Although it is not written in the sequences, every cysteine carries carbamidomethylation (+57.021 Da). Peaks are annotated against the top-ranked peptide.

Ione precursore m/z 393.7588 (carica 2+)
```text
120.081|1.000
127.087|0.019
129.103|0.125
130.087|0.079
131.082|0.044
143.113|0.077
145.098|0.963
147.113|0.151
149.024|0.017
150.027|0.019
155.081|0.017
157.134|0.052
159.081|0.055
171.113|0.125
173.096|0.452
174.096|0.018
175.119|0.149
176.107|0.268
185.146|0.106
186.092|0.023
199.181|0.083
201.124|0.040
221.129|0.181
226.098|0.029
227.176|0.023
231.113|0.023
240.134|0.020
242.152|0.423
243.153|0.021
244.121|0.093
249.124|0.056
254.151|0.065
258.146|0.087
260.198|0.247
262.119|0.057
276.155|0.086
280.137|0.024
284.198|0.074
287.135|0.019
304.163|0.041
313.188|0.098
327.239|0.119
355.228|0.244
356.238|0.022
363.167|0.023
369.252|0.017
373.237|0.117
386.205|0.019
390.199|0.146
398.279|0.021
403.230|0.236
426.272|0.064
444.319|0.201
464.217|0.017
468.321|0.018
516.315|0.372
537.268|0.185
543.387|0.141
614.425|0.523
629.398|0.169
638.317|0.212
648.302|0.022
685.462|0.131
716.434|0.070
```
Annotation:
145.098: a2
614.425: y6
242.152: internal AAV
260.198: y2
444.319: y4
147.113: y1
543.387: y5
685.462: y7
129.103: y1-H2O
313.188: internal AAVA
130.087: y1-NH3
284.198: internal VAI
155.081: b2-H2O
Call: TAAVAIIK
Confidence in the match: 99%
PTMs: none | Monoisotopic mass: 785.5011 Da | Intensity explained: 37% | Bond coverage: 6 of 7 | Organism: Brucella abortus | Order taken from the database: A5-I6

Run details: The biological source of the sample is Brucella abortus. Conditions of this sample: strain: 104-M; material: cells. The protease here was trypsin. Acquired on Q Exactive.